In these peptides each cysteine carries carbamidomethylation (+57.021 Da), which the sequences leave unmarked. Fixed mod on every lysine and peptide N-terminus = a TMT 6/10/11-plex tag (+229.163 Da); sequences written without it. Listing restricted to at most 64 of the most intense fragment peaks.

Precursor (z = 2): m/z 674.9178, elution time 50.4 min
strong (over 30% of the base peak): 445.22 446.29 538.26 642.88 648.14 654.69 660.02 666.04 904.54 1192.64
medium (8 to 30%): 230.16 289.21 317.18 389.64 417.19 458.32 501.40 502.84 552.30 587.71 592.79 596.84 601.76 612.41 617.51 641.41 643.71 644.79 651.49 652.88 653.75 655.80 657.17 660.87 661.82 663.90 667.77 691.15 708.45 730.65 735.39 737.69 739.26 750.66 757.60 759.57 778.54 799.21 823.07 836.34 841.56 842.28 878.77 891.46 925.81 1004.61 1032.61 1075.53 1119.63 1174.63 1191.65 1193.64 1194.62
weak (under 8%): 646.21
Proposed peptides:
#1 SQPVHILAVR (prob. 99%)
Elemental formula: C58[13C]4H106N17[15N]O15 | Precursor mass error: +1.5 ppm | Explained intensity: 33% | Cleavages seen: 8 of 9 | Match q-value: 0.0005 | From protein: Growth factor receptor-bound protein 10 (GRB10, Q13322) | Protein's organism: Homo sapiens | Measured neutral mass: 1347.821 Da
Identified fragments: 289.21 a1, 317.18 b1, 417.19 a2, 445.22 b2, 458.32 y4, 538.26 b8++, 641.41 b4, 666.04 precursor-H2O++, 708.45 y6, 778.54 b5, 891.46 b6, 904.54 y8, 1004.61 b7, 1032.61 y9, 1075.53 b8, 1174.63 b9

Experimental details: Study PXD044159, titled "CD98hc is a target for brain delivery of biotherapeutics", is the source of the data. Derived from Homo sapiens. The study engineers an Fc-based transport vehicle binding CD98hc (SLC3A2) to carry antibodies across the blood-brain barrier, and characterises its kinetics and biodistribution in knock-in mice and cynomolgus monkeys. These runs are TMT-multiplexed proteomics of isolated brain vessels (capillaries), likely used to profile membrane transporter targets such as CD98hc at the blood-brain barrier. The runs are two TMT sets, each split into 8 high-pH fractions. Proteolysis was carried out with trypsin. Fragmentation: CID; instrument: Orbitrap Fusion. The fragment scans are low resolution (about ±0.5 m/z).